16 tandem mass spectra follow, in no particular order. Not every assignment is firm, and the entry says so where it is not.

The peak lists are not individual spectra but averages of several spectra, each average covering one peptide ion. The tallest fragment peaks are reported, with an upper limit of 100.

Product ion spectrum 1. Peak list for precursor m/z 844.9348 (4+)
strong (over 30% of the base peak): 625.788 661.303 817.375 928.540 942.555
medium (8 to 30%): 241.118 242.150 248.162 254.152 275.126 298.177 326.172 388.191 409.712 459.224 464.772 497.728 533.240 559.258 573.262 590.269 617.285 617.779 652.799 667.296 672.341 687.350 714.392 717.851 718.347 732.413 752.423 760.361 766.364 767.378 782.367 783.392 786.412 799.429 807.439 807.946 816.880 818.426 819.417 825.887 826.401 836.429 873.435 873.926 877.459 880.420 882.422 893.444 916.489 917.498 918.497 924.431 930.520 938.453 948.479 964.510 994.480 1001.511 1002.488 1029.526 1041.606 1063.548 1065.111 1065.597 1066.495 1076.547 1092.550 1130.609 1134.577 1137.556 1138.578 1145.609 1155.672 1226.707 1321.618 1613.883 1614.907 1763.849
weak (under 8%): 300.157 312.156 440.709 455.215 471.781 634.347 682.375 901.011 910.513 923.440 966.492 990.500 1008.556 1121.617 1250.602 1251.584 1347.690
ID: HHQTYVNNANAALESLPE(+14.02)FANLPVEELITK
Estimated confidence: 0.99
Calculated monoisotopic mass: 3375.7099 Da
Source protein: Superoxide dismutase [Mn] (sodA, P00448)
Order not fixed by the main ion series: Q3-Y5, P17-E18, P23-V24, E25-I28, T29-K30
Peak assignments: 241.118 is internal PE(+14.02); 248.162 is y2; 275.126 is b2; 298.177 is internal SLP; 326.172 is internal PVE; 388.191 is internal PE(+14.02)F; 440.709 is b7^2+; 455.215 is internal PVEE; 459.224 is internal PE(+14.02)FA; 464.772 is y8^2+; 497.728 is b8^2+; 533.240 is b9^2+; 573.262 is internal PE(+14.02)FAN; 590.269 is b10^2+; 617.285 is b11-NH3^2+; 617.779 is b11-NH3^2+ M+1; 625.788 is b11^2+; 652.799 is b12-NH3^2+; 661.303 is b12^2+; 667.296 is b5; 714.392 is y6-H2O; 717.851 is b13^2+; 718.347 is b13^2+ M+1; 732.413 is y6; 766.364 is b6; 767.378 is b6 M+1; 782.367 is b14^2+; 807.439 is y14^2+; 807.946 is y14^2+ M+1; 816.880 is b15-H2O^2+; 817.375 is b15-NH3^2+; 825.887 is b15^2+; 826.401 is b15^2+ M+1; 873.435 is b16-H2O^2+; 873.926 is b16-NH3^2+; 880.420 is b7; 882.422 is b16^2+; 910.513 is y8-H2O; 928.540 is y8; 1002.488 is b18^2+; 1041.606 is y9; 1155.672 is y10; 1226.707 is y11; 1321.618 is b12; 1613.883 is y14; 1614.907 is y14 M+1; 1763.849 is b16

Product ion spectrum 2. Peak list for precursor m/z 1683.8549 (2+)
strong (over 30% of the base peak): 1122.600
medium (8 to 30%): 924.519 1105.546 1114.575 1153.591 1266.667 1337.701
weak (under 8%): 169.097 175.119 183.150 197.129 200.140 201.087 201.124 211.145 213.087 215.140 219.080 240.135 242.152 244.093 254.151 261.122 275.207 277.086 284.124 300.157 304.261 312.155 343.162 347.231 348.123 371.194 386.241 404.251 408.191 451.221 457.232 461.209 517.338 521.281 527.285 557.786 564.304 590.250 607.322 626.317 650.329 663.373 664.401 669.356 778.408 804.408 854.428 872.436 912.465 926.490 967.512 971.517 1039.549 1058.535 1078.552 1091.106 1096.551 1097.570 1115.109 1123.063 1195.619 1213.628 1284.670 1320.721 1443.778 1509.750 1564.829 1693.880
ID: ELGTKDDLLEVAM(+15.99)ELENIALNDPYFIEKK
Estimated confidence: 0.99
Calculated monoisotopic mass: 3365.6952 Da
Source protein: Citrate synthase (gltA, P0ABH7)
Order not fixed by the main ion series: E1-G3, T4-L8, L9-E10, M13-L15, N17-I18, P23-Y24
Peak assignments: 215.140 is a2; 275.207 is y2; 300.157 is b3; 343.162 is internal LND; 348.123 is internal AM(+15.99)E; 386.241 is y3-H2O; 404.251 is y3; 408.191 is internal PYF; 457.232 is internal DDLL; 461.209 is internal AM(+15.99)EL; 517.338 is y4; 521.281 is internal PYFI; 626.317 is b6-H2O; 664.401 is y5; 778.408 is internal PYFIEK; 854.428 is b8-H2O; 872.436 is b8; 924.519 is y7; 967.512 is b9-H2O; 1039.549 is y8; 1096.551 is b10-H2O; 1097.570 is b10-H2O M+1; 1114.575 is b10; 1153.591 is y9; 1195.619 is b11-H2O; 1213.628 is b11; 1266.667 is y10; 1284.670 is b12; 1337.701 is y11; 1564.829 is y13; 1693.880 is y14

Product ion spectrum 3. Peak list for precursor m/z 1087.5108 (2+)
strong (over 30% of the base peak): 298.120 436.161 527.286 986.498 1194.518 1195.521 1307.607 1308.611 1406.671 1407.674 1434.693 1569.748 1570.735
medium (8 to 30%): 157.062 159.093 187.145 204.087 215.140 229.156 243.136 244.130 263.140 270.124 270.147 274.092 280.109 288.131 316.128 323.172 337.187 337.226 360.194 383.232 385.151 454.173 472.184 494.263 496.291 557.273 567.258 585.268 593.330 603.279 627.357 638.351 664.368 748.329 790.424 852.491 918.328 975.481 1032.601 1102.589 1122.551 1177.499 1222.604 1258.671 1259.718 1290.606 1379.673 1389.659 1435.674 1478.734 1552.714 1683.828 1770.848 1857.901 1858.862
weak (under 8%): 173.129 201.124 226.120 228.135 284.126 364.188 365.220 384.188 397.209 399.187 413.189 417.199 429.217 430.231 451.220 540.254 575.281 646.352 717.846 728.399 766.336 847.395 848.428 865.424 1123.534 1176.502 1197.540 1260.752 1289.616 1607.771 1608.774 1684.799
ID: EWSSLYVICDDASAASLLCK
Estimated confidence: 0.90
Calculated monoisotopic mass: 2173.0071 Da
Source protein: Erythronate-4-phosphate dehydrogenase (pdxB, P05459)
Order not fixed by the main ion series: E1-W2, I8-K20
Peak assignments: 159.093 is immonium W; 288.131 is a2; 298.120 is b2-H2O; 316.128 is b2; 385.151 is b3-H2O; 472.184 is b4-H2O; 575.281 is a5; 585.268 is b5-H2O; 603.279 is b5; 748.329 is b6-H2O; 766.336 is b6; 847.395 is b7-H2O; 865.424 is b7; 1684.799 is y16; 1858.862 is y18

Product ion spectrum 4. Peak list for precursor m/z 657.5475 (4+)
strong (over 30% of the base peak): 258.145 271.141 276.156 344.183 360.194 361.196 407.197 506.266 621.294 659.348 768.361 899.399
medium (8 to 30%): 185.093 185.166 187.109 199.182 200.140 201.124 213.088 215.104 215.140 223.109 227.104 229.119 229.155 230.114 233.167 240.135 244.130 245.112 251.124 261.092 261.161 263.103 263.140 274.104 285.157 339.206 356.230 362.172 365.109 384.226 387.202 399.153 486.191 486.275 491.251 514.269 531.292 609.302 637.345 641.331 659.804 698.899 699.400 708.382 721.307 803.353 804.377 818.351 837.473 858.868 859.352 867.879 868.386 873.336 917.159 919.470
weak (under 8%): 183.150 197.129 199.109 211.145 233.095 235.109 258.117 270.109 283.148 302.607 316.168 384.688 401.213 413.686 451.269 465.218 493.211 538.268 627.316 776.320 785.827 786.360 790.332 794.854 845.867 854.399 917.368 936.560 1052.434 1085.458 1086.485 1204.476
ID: VGNLFSADLFYSP(+15.99)DGEMFDVMEK
Estimated confidence: 0.70
Lower-ranked matches: VGNLFSADLFYSPDGEM(+15.99)FDVMEK - 0.30
The fragments leave the site open.
Source protein: Purine nucleoside phosphorylase DeoD-type (deoD, P0ABP8)
Peak assignments for the first candidate: 258.145 is y2-H2O; 271.141 is b3; 274.104 is internal SAD; 276.156 is y2; 285.157 is internal GNL; 356.230 is a4; 362.172 is internal FDV; 384.226 is b4; 384.688 is y6^2+; 407.197 is y3; 493.211 is internal MFDV; 506.266 is y4; 514.269 is b5-NH3; 531.292 is b5; 621.294 is y5; 768.361 is y6; 899.399 is y7; 1085.458 is y9

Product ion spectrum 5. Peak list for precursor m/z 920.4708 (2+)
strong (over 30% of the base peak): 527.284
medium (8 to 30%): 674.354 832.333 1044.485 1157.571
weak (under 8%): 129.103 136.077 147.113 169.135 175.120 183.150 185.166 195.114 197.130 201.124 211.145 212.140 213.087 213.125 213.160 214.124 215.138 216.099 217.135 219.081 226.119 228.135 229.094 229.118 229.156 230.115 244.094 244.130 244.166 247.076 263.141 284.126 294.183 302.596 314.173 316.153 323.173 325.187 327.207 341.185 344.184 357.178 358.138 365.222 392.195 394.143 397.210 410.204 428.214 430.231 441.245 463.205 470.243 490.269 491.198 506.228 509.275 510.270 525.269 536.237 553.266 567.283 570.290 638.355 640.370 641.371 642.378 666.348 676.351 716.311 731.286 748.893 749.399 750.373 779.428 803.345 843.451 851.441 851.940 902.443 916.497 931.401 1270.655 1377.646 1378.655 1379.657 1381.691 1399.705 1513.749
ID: VLNNEIILVTC(+119.00)GSAFK
Estimated confidence: 0.99
Calculated monoisotopic mass: 1838.9270 Da
Source protein: Elongation factor G (fusA, P0A6M8)
Order not fixed by the main ion series: V1-L2, G12-S13
Peak assignments: 129.103 is y1-H2O; 147.113 is y1; 185.166 is a2; 213.160 is b2; 216.099 is internal GSA; 294.183 is y2; 327.207 is b3; 357.178 is internal NEI; 358.138 is internal NNE; 365.222 is y3; 441.245 is b4; 509.275 is y5; 510.270 is y5 M+1; 553.266 is b5-NH3; 570.290 is b5; 666.348 is b6-NH3; 731.286 is y6; 779.428 is b7-NH3; 832.333 is y7; 931.401 is y8; 1044.485 is y9; 1157.571 is y10; 1270.655 is y11; 1381.691 is y12-H2O; 1399.705 is y12; 1513.749 is y13

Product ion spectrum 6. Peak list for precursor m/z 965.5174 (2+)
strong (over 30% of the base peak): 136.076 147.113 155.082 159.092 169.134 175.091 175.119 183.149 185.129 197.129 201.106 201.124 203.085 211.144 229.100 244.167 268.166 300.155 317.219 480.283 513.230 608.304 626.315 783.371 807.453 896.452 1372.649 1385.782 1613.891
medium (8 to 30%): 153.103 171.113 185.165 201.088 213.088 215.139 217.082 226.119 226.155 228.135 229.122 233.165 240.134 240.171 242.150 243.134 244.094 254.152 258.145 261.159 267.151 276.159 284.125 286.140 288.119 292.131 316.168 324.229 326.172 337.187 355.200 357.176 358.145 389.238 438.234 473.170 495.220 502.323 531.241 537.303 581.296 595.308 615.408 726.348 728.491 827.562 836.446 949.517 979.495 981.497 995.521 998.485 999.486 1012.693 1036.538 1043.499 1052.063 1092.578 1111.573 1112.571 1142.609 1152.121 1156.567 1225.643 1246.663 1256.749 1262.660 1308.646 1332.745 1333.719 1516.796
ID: MALPM(+15.99)EDDALVLLLIEK
Estimated confidence: 0.90
Calculated monoisotopic mass: 1929.0203 Da
Order not fixed by the main ion series: M1-A2, P4-L10
Peak assignments: 147.113 is y1; 175.091 is a2; 203.085 is b2; 258.145 is y2-H2O; 276.159 is y2; 316.168 is b3; 389.238 is y3; 502.323 is y4; 615.408 is y5; 728.491 is y6; 827.562 is y7

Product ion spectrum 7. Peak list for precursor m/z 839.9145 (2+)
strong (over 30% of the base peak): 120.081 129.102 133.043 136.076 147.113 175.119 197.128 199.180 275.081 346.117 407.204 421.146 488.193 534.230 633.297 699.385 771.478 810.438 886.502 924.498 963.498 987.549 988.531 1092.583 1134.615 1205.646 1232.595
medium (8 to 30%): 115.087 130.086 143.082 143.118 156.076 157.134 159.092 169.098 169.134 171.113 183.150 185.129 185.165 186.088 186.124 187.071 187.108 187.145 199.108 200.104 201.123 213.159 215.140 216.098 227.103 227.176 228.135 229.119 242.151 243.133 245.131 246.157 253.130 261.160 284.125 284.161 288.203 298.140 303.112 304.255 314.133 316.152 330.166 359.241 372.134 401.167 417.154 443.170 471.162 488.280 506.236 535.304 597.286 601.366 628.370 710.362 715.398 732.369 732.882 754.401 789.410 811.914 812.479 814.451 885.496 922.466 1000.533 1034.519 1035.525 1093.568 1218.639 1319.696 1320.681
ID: (+57.02)-AAC(+57.02)NAFTDAVLEIAR
Estimated confidence: 0.99
Calculated monoisotopic mass: 1677.8145 Da
Source protein: Bacterial microcompartment shell protein EutL (eutL, P76541)
Order not fixed by the main ion series: A1-A2, A9-V10
Peak assignments: 120.081 is immonium F; 133.043 is immonium C(cam); 175.119 is y1; 200.104 is b2; 246.157 is y2; 346.117 is internal AC(+57.02)N; 359.241 is y3; 417.154 is internal AC(+57.02)NA; 488.280 is y4; 601.366 is y5; 771.478 is y7; 886.502 is y8; 987.549 is y9; 1134.615 is y10; 1205.646 is y11; 1319.696 is y12; 1320.681 is y12 M+1

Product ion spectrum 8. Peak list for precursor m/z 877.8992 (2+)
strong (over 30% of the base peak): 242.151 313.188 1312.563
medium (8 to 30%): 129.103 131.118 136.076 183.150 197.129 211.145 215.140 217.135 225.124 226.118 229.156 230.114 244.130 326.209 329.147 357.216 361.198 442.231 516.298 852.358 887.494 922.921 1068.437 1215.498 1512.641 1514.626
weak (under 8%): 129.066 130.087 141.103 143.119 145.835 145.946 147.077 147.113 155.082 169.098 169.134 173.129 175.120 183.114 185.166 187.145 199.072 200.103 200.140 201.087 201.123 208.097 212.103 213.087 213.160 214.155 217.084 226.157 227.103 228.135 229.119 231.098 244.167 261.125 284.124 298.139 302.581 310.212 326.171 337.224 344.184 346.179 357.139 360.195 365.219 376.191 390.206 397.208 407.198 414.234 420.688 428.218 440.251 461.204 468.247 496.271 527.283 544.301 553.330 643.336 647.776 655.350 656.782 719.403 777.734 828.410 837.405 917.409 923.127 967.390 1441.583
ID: LQAEP(+15.99)FTDC(+119.00)VPMLR
Estimated confidence: 0.70
Lower-ranked matches: LQAEPFTDC(+119.00)VPM(+15.99)LR - 0.20
The fragments leave the site open.
Source protein: Methionine import ATP-binding protein MetN (metN, P30750)
Peak assignments for the first candidate: 175.120 is y1; 214.155 is a2; 225.124 is b2-NH3; 242.151 is b2; 313.188 is b3; 414.234 is a4; 442.231 is b4; 516.298 is y4

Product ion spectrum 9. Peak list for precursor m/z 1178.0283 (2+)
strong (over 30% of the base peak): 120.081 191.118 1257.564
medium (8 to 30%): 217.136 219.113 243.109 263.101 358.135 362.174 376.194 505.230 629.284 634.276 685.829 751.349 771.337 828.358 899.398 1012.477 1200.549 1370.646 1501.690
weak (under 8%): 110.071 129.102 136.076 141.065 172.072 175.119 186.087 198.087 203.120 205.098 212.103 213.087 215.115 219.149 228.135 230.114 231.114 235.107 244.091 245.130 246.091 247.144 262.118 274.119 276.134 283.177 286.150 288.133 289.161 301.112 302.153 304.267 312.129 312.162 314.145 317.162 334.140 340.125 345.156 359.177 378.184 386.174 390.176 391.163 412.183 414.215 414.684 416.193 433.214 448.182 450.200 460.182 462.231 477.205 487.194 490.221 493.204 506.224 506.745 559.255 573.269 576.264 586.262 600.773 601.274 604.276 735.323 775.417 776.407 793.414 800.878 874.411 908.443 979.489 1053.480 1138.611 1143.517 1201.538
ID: AFGGGADFVM(+15.99)LGGM(+15.99)LAGHEESGGR
Estimated confidence: 0.99
Calculated monoisotopic mass: 2354.0420 Da
Source protein: GMP reductase (guaC, P60560)
Order not fixed by the main ion series: A1-F2, A6-M14
Peak assignments: 110.071 is immonium H; 120.081 is immonium F; 172.072 is internal GGG; 175.119 is y1; 186.087 is internal GGA; 191.118 is a2; 205.098 is internal FG; 215.115 is y2-NH3; 219.113 is b2; 219.149 is internal FV-CO; 228.135 is internal LGG; 235.107 is internal DF-CO; 243.109 is internal GGGA; 244.091 is internal GAD; 247.144 is internal FV; 262.118 is internal FGG; 263.101 is internal DF; 276.134 is b3; 289.161 is y3; 301.112 is internal GGAD; 334.140 is internal ADF; 362.174 is internal DFV; 376.194 is y4; 390.176 is b5; 391.163 is internal GADF; 433.214 is internal ADFV; 505.230 is y5; 634.276 is y6; 771.337 is y7; 828.358 is y8; 899.398 is y9; 1012.477 is y10

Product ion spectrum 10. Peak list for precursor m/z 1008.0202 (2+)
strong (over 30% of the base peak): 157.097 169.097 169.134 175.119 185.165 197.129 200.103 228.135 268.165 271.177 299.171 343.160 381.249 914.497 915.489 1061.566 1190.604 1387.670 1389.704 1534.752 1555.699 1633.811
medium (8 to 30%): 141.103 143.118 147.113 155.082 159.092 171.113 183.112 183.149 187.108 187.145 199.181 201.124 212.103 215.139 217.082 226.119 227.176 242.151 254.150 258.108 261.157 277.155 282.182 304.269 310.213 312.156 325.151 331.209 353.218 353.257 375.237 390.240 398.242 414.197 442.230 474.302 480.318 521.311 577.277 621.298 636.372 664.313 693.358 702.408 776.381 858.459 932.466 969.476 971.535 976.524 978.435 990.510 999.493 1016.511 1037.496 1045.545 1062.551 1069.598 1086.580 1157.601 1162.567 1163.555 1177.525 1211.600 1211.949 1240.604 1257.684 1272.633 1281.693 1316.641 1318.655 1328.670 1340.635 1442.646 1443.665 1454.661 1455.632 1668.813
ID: APVIVF(+0.98)DDADIEAVVEGVR
Estimated confidence: 0.99
Calculated monoisotopic mass: 2014.0259 Da
Source protein: Gamma-aminobutyraldehyde dehydrogenase (patD, P77674)
Order not fixed by the main ion series: A1-P2, D8-A9, D10-E16, G17-V18
Peak assignments: 141.103 is a2; 169.097 is b2; 175.119 is y1; 268.165 is b3; 310.213 is internal PVI; 331.209 is y3; 353.257 is a4; 381.249 is b4; 480.318 is b5; 1086.580 is y10; 1272.633 is y12; 1387.670 is y13

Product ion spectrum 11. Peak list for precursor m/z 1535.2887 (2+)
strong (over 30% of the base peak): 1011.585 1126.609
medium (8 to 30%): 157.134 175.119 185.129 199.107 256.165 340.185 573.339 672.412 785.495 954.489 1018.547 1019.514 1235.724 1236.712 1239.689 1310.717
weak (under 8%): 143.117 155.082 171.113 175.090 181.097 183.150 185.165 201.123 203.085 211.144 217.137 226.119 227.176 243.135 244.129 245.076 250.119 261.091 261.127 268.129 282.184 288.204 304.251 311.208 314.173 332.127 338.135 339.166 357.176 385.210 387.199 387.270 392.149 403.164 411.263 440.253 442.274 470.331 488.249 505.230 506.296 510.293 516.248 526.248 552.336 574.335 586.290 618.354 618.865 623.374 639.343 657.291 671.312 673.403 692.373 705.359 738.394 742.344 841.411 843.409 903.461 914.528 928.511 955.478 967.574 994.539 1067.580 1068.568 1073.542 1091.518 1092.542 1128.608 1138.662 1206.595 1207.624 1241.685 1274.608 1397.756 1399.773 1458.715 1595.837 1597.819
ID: ALAMEPEVLLFDEP(+15.99)TSALDPELVGEVLR
Estimated confidence: 0.99
Calculated monoisotopic mass: 3068.5628 Da
Source protein: Histidine/lysine/arginine/ornithine transport ATP-binding protein HisP (hisP, P07109)
Order not fixed by the main ion series: A1-L2, P6-E7, F11-E13, P14-T15, G24-E25
Peak assignments: 157.134 is a2; 175.090 is internal AM-CO; 175.119 is y1; 185.129 is b2; 203.085 is internal AM; 227.176 is internal LL; 243.135 is internal EL; 245.076 is internal DE; 256.165 is b3; 261.091 is internal ME; 288.204 is y2; 332.127 is internal AME; 340.185 is internal PEL; 385.210 is internal VGEV; 387.199 is b4; 387.270 is y3; 392.149 is internal FDE; 488.249 is a5; 505.230 is internal LFDE; 516.248 is b5; 552.336 is internal PEVLL; 573.339 is y5; 574.335 is y5 M+1; 672.412 is y6; 742.344 is b7; 785.495 is y7; 841.411 is b8; 914.528 is y8; 954.489 is b9; 955.478 is b9 M+1; 994.539 is y9-NH3; 1011.585 is y9; 1067.580 is b10; 1068.568 is b10 M+1; 1126.609 is y10; 1239.689 is y11; 1310.717 is y12; 1397.756 is y13; 1458.715 is b13

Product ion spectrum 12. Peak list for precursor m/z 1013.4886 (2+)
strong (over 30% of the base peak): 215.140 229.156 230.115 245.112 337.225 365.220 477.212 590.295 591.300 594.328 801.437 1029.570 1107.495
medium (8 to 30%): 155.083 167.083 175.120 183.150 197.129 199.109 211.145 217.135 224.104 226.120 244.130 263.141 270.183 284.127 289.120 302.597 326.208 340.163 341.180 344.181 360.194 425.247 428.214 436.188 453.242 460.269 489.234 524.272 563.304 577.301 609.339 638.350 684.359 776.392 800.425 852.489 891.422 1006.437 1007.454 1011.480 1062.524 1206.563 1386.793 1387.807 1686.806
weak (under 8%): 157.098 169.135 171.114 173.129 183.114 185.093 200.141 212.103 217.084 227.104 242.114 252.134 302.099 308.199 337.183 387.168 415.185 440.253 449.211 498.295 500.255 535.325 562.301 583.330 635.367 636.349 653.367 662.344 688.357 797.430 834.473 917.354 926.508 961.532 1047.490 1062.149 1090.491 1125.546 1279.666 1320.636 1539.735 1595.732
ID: ATNSIGYLVTDDNAMVWR
Estimated confidence: 0.99
Calculated monoisotopic mass: 2024.9626 Da
Source protein: Iron-sulfur cluster carrier protein (mrp, P0AF08)
Order not fixed by the main ion series: A1-I5, G6-L8, A14-M15, V16-W17
Peak assignments: 155.083 is b2-H2O; 175.120 is y1; 460.269 is y3; 662.344 is y5; 776.392 is y6; 891.422 is y7; 1006.437 is y8; 1007.454 is y8 M+1; 1107.495 is y9; 1206.563 is y10; 1539.735 is y13

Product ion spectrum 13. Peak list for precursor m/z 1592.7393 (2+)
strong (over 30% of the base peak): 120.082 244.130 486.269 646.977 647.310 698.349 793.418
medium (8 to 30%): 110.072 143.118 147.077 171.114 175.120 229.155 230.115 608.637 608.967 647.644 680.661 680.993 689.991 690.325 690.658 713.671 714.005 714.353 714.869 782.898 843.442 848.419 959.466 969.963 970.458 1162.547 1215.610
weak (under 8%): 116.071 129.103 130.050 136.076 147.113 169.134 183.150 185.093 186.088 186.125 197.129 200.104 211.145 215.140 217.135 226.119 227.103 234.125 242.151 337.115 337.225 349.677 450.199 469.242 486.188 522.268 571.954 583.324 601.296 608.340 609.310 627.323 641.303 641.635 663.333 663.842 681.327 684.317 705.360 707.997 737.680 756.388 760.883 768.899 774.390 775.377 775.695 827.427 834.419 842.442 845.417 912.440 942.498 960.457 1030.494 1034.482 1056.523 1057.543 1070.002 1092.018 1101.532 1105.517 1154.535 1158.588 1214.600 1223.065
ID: NQLRDEVDRTVTHM(+15.99)QDEAANFPDPVDR
Estimated confidence: 0.75
Lower-ranked matches: NQLRDEVDRTVTHMQDEAANFP(+15.99)DPVDR - 0.15
The fragments leave the site open.
Source protein: RNA polymerase-binding transcription factor DksA (dksA, P0ABS1)
Peak assignments for the first candidate: 110.072 is immonium H; 120.082 is immonium F; 175.120 is y1; 469.242 is y4-NH3; 486.269 is y4; 601.296 is y5; 609.310 is b5-H2O; 627.323 is b5; 681.327 is y6-NH3; 698.349 is y6; 774.390 is b13-NH3^2+; 782.898 is b13^2+; 845.417 is y7; 959.466 is y8; 960.457 is y8 M+1; 970.458 is b8; 1030.494 is y9; 1101.532 is y10

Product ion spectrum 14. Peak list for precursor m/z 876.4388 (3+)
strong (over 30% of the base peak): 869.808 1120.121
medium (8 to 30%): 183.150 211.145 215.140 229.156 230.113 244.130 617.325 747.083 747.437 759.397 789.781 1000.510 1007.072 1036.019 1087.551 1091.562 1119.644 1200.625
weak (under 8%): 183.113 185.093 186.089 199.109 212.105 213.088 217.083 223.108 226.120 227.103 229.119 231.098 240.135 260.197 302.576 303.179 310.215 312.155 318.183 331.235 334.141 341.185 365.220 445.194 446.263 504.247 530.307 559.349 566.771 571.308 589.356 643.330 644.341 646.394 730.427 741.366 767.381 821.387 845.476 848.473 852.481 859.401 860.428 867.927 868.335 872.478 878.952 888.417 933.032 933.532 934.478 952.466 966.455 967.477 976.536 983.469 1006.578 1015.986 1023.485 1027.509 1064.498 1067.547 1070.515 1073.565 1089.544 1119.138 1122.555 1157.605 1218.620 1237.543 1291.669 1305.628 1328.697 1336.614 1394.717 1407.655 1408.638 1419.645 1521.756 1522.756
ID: NAN(+14.02)DGISLAQTAEGALSEINNNLQR
Estimated confidence: 0.90
Calculated monoisotopic mass: 2626.2947 Da
Order not fixed by the main ion series: N1-A2, D4-E13, G14-A15, E18-N20, N22-L23, Q24-R25
Peak assignments: 186.089 is b2; 303.179 is y2; 530.307 is y4; 644.341 is y5; 741.366 is y6-NH3; 1000.510 is y8; 1070.515 is y9-NH3; 1087.551 is y9; 1091.562 is y21-NH3^2+; 1157.605 is y22^2+; 1200.625 is y10; 1328.697 is y12; 1522.756 is b16-H2O

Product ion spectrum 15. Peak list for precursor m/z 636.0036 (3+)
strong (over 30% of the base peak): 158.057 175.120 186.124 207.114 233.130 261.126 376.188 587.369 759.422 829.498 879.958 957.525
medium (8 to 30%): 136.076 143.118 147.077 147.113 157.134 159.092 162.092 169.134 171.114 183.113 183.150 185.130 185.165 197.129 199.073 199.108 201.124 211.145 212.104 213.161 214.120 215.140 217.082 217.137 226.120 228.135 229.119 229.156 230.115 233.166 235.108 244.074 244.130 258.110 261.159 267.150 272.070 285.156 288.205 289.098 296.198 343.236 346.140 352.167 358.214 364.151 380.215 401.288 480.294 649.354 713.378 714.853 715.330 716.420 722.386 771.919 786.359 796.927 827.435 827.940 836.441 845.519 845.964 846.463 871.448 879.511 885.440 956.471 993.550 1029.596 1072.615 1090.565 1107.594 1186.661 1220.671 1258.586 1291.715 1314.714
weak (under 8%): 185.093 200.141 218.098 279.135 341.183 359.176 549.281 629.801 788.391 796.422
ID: (+43.01)-NMINVALNNGTLQHPVK
Estimated confidence: 0.90
Calculated monoisotopic mass: 1904.9891 Da
Source protein: Small ribosomal subunit protein uS5 (rpsE, P0A7W1)
Order not fixed by the main ion series: I3-V5, G10-Q13, P15-V16
Peak assignments: 147.113 is y1; 158.057 is b1; 229.156 is y2-NH3; 272.070 is b2-NH3; 289.098 is b2; 343.236 is y3; 480.294 is y4; 871.448 is b16-H2O^2+; 879.511 is y8; 993.550 is y9; 1090.565 is y10-NH3; 1107.594 is y10; 1220.671 is y11; 1291.715 is y12

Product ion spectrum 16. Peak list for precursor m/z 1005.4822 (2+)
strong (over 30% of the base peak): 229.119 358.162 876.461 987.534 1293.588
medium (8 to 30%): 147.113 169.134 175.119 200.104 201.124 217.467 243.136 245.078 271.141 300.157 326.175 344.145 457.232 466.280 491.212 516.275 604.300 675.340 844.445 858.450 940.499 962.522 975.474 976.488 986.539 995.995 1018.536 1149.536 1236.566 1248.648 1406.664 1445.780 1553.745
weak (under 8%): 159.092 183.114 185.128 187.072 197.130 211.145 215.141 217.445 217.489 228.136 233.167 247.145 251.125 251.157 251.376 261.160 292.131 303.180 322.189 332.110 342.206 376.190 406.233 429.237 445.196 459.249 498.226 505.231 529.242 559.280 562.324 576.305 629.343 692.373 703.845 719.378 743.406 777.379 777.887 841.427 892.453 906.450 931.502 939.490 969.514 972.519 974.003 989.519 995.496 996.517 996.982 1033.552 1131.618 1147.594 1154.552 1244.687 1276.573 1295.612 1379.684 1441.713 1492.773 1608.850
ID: IDEVFIGSC(+71.04)MTNIGHFR
Estimated confidence: 0.99
Calculated monoisotopic mass: 2008.9499 Da
Source protein: Aconitate hydratase B (acnB, P36683)
Order not fixed by the main ion series: I1-D2, N12-I13
Peak assignments: 175.119 is y1; 201.124 is a2; 229.119 is b2; 322.189 is y2; 344.145 is internal DEV; 358.162 is b3; 376.190 is internal EVF; 429.237 is a4; 457.232 is b4; 459.249 is y3; 491.212 is internal DEVF; 516.275 is y4; 576.305 is a5; 604.300 is b5; 703.845 is y12^2+; 743.406 is y6; 777.379 is y13^2+; 777.887 is y13^2+ M+1; 844.445 is y7; 975.474 is y8; 996.982 is precursor-NH3^2+; 1149.536 is y9; 1236.566 is y10; 1276.573 is y11-NH3; 1293.588 is y11; 1406.664 is y12; 1553.745 is y13

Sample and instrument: This one is from Escherichia coli. Fragmentation by HCD.